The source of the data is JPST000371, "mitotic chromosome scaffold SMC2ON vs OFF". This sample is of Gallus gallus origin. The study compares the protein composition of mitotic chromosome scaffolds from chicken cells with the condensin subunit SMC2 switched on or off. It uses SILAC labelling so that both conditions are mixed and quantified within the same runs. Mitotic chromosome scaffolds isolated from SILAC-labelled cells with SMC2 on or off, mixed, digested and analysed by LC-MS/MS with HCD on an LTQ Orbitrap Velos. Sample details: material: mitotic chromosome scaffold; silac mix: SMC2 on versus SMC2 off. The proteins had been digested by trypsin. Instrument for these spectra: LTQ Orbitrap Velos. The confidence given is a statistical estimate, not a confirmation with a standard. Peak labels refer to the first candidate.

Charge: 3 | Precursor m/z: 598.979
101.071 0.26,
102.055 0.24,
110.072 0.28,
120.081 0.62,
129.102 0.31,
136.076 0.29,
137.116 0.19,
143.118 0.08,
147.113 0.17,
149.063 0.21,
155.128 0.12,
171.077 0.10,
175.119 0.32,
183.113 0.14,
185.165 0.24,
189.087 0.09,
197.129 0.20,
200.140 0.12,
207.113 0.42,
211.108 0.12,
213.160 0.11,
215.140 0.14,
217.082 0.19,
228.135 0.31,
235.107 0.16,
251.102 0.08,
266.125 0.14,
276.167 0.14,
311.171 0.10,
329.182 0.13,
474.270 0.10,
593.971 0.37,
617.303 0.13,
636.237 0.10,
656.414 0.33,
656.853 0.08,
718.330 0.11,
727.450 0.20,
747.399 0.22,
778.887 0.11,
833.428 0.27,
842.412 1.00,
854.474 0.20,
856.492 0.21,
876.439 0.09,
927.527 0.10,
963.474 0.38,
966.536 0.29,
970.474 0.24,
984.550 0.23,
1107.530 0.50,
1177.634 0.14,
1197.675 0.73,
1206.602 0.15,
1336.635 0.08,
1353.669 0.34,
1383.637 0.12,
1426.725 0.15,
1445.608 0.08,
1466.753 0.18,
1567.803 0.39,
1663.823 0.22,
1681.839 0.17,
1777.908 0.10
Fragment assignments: y7 at 842.412; imm F at 120.081; y9 at 1107.530; y13 at 1567.803; y11 at 1353.669; y1 at 175.119; b2 at 228.135; imm H at 110.072; imm Q at 101.071; y8 at 970.474; imm E at 102.055; y14-H2O at 1663.823; y12 at 1466.753; y14 at 1681.839; y10 at 1206.602; y5 at 617.303; b3 at 329.182; b2-NH3 at 211.108; a2 at 200.140; b3-H2O at 311.171; y11-NH3 at 1336.635
Best hit: LNTLFVHQPQAQENR (confidence 99%)
Elemental formula: C78H123N25O24
Matched intensity: 42%
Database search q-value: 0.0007
From protein: Nuclear protein, coactivator of histone transcription (NPAT, A0A8V0XE31)
Species: Gallus gallus
Neutral mass: 1793.915 Da
Order taken from the database: P9-Q10, A11-N14